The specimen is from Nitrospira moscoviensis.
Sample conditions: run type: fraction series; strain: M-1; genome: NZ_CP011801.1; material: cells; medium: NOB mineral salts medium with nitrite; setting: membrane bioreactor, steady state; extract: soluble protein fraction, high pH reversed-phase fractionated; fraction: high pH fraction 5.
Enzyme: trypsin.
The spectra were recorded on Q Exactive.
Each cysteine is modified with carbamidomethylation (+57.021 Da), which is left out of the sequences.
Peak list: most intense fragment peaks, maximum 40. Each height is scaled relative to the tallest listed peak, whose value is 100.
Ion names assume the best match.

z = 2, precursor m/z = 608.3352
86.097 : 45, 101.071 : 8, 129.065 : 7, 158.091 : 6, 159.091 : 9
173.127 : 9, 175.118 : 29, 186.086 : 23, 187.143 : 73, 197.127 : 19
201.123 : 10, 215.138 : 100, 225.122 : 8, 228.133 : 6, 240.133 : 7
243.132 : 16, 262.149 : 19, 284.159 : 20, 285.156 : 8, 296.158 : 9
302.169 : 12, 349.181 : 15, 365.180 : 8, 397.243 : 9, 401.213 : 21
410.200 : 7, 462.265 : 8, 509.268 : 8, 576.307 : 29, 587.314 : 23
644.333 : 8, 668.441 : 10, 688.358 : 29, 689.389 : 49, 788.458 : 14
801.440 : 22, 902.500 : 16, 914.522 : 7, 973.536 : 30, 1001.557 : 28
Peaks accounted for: 175.118 y1 +R, 262.149 y2 +S, 349.181 y3 +S, 462.265 y4 +I, 576.307 y5 +N, 689.389 y6 +L, 788.458 y7 +V, 902.500 y8 +N, 973.536 y9 +A, 243.132 b2 +EI, 158.091 y1-NH3, 225.122 b2-H2O, 296.158 b3-H2O, 410.200 b4-H2O, 509.268 b5-H2O, 215.138 a2, 173.127 int IS-CO, 186.086 int AN, 201.123 int IS, 228.133 int LN, 285.156 int ANV, 86.097 immonium L/I
Best match: EIANVLNISSR (near certain)
Elemental formula: C51H90N16O18 | Precursor error: -5.0 ppm | Bond coverage: 9 of 10 | From protein: Response regulator, LuxR family (NITMOv2_4017, A0A0K2GHK1) | Species: Nitrospira moscoviensis | Order not fixed by the main ion series: E1-I2
Apparently also in the isolation window: TLSLITPVESR, 2+, precursor 608.35. Ions: 302.169 b3, 587.314 y5, 688.358 y6, 801.440 y7, 914.522 y8, 1001.557 y9